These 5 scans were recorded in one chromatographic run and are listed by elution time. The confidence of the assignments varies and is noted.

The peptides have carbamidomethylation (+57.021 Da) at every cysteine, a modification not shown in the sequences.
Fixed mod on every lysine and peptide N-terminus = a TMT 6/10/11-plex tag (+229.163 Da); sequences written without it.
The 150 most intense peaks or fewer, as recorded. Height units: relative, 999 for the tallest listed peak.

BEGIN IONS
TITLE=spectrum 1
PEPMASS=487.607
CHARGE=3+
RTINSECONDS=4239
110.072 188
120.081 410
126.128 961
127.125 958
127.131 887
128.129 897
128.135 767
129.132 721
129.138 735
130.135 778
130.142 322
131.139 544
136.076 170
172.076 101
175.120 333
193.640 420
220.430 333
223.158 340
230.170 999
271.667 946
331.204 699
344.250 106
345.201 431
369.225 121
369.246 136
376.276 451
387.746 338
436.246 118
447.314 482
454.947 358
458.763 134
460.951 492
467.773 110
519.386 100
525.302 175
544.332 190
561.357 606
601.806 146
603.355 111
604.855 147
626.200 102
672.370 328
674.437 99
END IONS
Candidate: RSS(ph)FLNAK
Probability: 80%
Not ruled out: RS(ph)SFLNAK (prob. 15%)
Localization is not certain.
Peaks accounted for (first sequence):
- F immonium, 120.081
- tag reporter, 126.128
- tag reporter, 127.125
- tag reporter, 127.131
- tag reporter, 128.129
- tag reporter, 128.135
- tag reporter, 129.132
- tag reporter, 129.138
- tag reporter, 130.135
- tag reporter, 130.142
- tag reporter, 131.139
- b1^2, 193.640
- intact tag, 230.170
- b3-98^2, 271.667
- b4-98^2, 345.201
- y1, 376.276
- y2, 447.314
- p-98^3, 454.947
- b6-98^2, 458.763
- y3-17, 544.332
- y3, 561.357
- y4, 674.437

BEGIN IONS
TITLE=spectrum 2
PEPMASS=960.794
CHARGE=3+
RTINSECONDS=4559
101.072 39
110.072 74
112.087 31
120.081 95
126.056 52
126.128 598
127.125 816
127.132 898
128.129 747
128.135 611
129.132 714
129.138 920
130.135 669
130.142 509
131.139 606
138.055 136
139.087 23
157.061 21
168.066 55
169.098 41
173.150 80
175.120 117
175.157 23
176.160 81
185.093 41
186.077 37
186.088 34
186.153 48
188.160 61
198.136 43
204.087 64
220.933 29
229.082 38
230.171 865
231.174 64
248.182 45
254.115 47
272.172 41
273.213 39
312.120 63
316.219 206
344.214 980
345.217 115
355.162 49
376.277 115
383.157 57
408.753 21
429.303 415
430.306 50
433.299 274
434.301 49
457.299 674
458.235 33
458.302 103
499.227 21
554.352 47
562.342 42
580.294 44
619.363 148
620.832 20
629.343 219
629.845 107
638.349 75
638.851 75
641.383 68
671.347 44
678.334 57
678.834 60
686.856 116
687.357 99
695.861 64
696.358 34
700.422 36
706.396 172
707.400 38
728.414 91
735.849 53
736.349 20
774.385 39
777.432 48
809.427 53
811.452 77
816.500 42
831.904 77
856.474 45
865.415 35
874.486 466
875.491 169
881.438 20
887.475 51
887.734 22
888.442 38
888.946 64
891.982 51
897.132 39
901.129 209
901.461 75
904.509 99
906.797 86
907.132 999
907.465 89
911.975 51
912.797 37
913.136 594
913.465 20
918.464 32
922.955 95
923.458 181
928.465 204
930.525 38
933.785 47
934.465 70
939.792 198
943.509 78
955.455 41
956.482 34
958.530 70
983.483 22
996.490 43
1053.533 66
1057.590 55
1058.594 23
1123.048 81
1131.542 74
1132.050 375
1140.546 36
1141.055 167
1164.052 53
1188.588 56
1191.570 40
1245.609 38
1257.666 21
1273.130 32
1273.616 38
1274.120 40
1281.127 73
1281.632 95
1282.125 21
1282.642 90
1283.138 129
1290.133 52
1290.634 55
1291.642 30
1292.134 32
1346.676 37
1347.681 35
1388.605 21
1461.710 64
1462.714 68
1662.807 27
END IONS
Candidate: NLPSSM(ox)FVSSDDASRS(ph)PASGEGK
Probability: 90%
Not ruled out: NLPSSM(ox)FVSSDDAS(ph)RSPASGEGK (prob. 5%)
Localization is not certain.
Peaks accounted for (first sequence):
- R-17 immonium, 112.087
- F immonium, 120.081
- tag reporter, 126.128
- tag reporter, 127.125
- tag reporter, 127.132
- tag reporter, 128.129
- tag reporter, 128.135
- tag reporter, 129.132
- tag reporter, 129.138
- tag reporter, 130.135
- tag reporter, 130.142
- tag reporter, 131.139
- intact tag, 230.171
- intact tag isotope, 231.174
- a1, 316.219
- b1, 344.214
- b1 isotope, 345.217
- y1, 376.277
- a2, 429.303
- a2 isotope, 430.306
- y2, 433.299
- y2 isotope, 434.301
- b2, 457.299
- b2 isotope, 458.302
- b3, 554.352
- y3, 562.342
- y4, 619.363
- y11-98^2, 629.343
- y11-98^2 isotope, 629.845
- b4, 641.383
- y11^2, 678.334
- y11^2 isotope, 678.834
- y12-98^2, 686.856
- y12-98^2 isotope, 687.357
- a5, 700.422
- y5, 706.396
- y5 isotope, 707.400
- b5, 728.414
- y12^2, 735.849
- y12^2 isotope, 736.349
- y6, 777.432
- b6-64, 811.452
- y7-18, 856.474
- y7, 874.486
- y7 isotope, 875.491
- y8-98, 943.509
- b8-64, 1057.590
- b8-64 isotope, 1058.594
- b11-64, 1346.676
- b11-64 isotope, 1347.681
- b12-64, 1461.710
- b12-64 isotope, 1462.714

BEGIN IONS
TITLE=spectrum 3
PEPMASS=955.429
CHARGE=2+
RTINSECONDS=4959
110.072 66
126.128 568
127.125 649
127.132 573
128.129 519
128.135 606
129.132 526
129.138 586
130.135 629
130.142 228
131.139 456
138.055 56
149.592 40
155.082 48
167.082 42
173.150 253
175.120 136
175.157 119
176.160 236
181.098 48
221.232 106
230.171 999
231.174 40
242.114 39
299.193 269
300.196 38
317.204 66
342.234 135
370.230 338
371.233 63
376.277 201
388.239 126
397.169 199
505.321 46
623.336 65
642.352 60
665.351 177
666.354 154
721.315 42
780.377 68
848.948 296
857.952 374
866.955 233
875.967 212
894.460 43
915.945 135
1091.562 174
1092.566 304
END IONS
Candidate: SAPS(ph)S(ph)PTLDCEK
Probability: 55%
Not ruled out: S(ph)APSS(ph)PTLDCEK (prob. 40%); S(ph)APS(ph)SPTLDCEK (prob. 5%)
Localization is not certain.
Peaks accounted for (first sequence):
- tag reporter, 126.128
- tag reporter, 127.125
- tag reporter, 127.132
- tag reporter, 128.129
- tag reporter, 128.135
- tag reporter, 129.132
- tag reporter, 129.138
- tag reporter, 130.135
- tag reporter, 130.142
- tag reporter, 131.139
- intact tag, 230.171
- intact tag isotope, 231.174
- b1, 317.204
- b2-18, 370.230
- b2-18 isotope, 371.233
- y1, 376.277
- b2, 388.239
- y2, 505.321
- y3, 665.351
- y3 isotope, 666.354
- b5-98, 721.315
- y4, 780.377
- y7, 1091.562

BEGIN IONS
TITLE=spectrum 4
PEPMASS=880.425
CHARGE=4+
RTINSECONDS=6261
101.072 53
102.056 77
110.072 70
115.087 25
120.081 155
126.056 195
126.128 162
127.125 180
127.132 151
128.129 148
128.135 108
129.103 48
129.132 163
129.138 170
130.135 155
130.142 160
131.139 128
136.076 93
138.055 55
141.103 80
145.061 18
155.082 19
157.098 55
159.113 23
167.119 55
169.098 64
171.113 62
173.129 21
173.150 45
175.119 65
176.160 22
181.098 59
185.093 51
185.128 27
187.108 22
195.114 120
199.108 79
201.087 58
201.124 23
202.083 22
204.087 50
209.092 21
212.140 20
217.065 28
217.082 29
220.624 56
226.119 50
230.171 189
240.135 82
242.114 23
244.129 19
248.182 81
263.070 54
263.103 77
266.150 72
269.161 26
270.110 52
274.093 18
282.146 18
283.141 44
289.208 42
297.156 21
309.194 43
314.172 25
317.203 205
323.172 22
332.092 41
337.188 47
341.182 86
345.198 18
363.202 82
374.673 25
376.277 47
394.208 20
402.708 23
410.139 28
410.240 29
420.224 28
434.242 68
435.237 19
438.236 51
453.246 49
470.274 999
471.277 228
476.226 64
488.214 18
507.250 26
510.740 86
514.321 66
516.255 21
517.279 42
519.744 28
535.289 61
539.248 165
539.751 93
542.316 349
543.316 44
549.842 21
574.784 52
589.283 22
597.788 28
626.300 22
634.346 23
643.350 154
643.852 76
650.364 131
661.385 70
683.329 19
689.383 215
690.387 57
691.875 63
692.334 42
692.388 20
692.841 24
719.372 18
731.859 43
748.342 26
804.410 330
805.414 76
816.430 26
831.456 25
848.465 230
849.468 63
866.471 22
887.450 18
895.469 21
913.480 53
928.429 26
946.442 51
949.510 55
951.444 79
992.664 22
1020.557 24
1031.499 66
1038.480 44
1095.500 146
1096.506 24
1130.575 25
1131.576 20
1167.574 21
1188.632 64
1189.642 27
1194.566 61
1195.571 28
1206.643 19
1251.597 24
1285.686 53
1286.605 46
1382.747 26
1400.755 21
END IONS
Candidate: SPGAFDM(ox)SGVGGSLAESVGSPPPAATPTPT(ph)PPTR
Probability: 98%
Not ruled out: none
Peaks accounted for:
- E immonium, 102.056
- F immonium, 120.081
- tag reporter, 126.128
- tag reporter, 127.125
- tag reporter, 127.132
- tag reporter, 128.129
- tag reporter, 128.135
- internal-GV-28, 129.103
- tag reporter, 129.132
- tag reporter, 129.138
- tag reporter, 130.135
- tag reporter, 130.142
- tag reporter, 131.139
- internal-PA-28, 141.103
- internal-SG, 145.061
- internal-PG, 155.082
- internal-GV, 157.098
- internal-SV-28, 159.113
- internal-PP-28, 167.119
- internal-PA, 169.098
- internal-TP-28, 171.113
- internal-SL-28, 173.129
- y1, 175.119
- internal-TP-18, 181.098
- internal-SP, 185.093
- internal-LA, 185.128
- internal-SV, 187.108
- internal-PP, 195.114
- internal-TP, 199.108
- internal-AE, 201.087
- internal-SL, 201.124
- internal-GGS, 202.083
- internal-ES, 217.082
- internal-PGA, 226.119
- intact tag, 230.171
- internal-PAA, 240.135
- internal-GSP, 242.114
- internal-SGV, 244.129
- internal-DM(ox), 263.070
- internal-FD, 263.103
- internal-PPA, 266.150
- internal-SPP, 282.146
- a1, 289.208
- internal-LAE, 314.172
- b1, 317.203
- internal-PPAA, 337.188
- internal-VGSP, 341.182
- internal-PPPA, 363.202
- y6^2, 374.673
- internal-FDM(ox), 410.139
- internal-PPPAA, 434.242
- internal-PPAAT, 438.236
- y4-17, 453.246
- y4, 470.274
- y4 isotope, 471.277
- internal-PGAFD, 488.214
- a4, 514.321
- internal-PPPAAT, 535.289
- b4, 542.316
- b4 isotope, 543.316
- y13-98^2, 643.350
- y13-98^2 isotope, 643.852
- y6-98, 650.364
- a5, 661.385
- y13-18^2, 683.329
- b5, 689.383
- b5 isotope, 690.387
- y14-98^2, 691.875
- y13^2, 692.334
- y13^2 isotope, 692.841
- y14-18^2, 731.859
- y6, 748.342
- b6, 804.410
- b6 isotope, 805.414
- y8-98, 848.465
- y8-98 isotope, 849.468
- b7-64, 887.450
- y8-18, 928.429
- y8, 946.442
- y9-98, 949.510
- b7, 951.444
- y10-98, 1020.557
- b9-64, 1031.499
- b8, 1038.480
- b9, 1095.500
- b9 isotope, 1096.506
- b10-64, 1130.575
- b10-64 isotope, 1131.576
- y12-98, 1188.632
- y12-98 isotope, 1189.642
- b10, 1194.566
- b10 isotope, 1195.571
- b11, 1251.597
- y13-98, 1285.686
- y12, 1286.605
- y14-98, 1382.747

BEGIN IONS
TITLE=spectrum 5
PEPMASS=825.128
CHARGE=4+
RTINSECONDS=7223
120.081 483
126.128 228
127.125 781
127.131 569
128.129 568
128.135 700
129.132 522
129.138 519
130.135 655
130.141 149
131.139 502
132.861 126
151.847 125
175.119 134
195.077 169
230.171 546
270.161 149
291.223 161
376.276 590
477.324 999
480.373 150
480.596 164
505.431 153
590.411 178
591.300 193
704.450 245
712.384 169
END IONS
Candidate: DVM(ox)SDETNNEETES(ph)PSQEFVNITK
Probability: 25%
Not ruled out: DVM(ox)S(ph)DETNNEETESPSQEFVNITK (prob. 15%); DVM(ox)SDETNNEETESPS(ph)QEFVNITK (prob. 5%); DVM(ox)SDET(ph)NNEETESPSQEFVNITK (prob. 5%)
Localization is not certain.
Peaks accounted for (first sequence):
- F immonium, 120.081
- tag reporter, 126.128
- tag reporter, 127.125
- tag reporter, 127.131
- tag reporter, 128.129
- tag reporter, 128.135
- tag reporter, 129.132
- tag reporter, 129.138
- tag reporter, 130.135
- tag reporter, 130.141
- tag reporter, 131.139
- intact tag, 230.171
- y1, 376.276
- y2, 477.324
- y3, 590.411
- b3, 591.300
- y4, 704.450

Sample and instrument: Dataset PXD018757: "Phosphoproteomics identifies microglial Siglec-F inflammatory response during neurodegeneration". The material is from Mus musculus. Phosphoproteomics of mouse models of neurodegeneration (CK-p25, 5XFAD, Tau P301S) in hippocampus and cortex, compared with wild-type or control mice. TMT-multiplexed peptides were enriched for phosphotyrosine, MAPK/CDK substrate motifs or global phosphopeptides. Sample conditions: method: TMT labelled, phosphopeptide enrichment, LC-MS/MS. Protease for the digest: trypsin. Peptides were fragmented with HCD.